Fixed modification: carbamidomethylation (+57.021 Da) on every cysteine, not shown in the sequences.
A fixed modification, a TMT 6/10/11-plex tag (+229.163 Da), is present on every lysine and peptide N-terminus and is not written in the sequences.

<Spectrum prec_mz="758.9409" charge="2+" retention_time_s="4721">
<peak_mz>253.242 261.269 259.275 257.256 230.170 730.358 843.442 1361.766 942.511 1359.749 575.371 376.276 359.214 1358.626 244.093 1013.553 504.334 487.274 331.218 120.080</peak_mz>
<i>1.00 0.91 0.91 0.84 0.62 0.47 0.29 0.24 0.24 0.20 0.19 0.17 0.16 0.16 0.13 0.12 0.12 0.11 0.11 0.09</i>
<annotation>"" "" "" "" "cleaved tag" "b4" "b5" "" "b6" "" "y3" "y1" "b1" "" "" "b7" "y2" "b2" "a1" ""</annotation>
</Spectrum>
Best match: EQQDLVAQK 0.99
Modified residues: only the fixed ones; Chemical formula: C60[13C]8H115N15[15N]2O21; Monoisotopic mass: 1515.8663 Da; Species: Mytilus galloprovincialis; Precursor neutral mass: 1515.867 Da

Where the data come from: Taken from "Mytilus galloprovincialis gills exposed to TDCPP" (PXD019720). The sample derives from Mytilus galloprovincialis. Recorded for this sample: run type: fraction series; material: gills; mixed conditions: control, solvent control (acetone) and TDCPP 10 µg/L at 7 and 28 days; extract: high pH reversed-phase peptide fraction; fraction: fraction 3. Protease: trypsin. Spectrometer: LTQ Orbitrap Elite.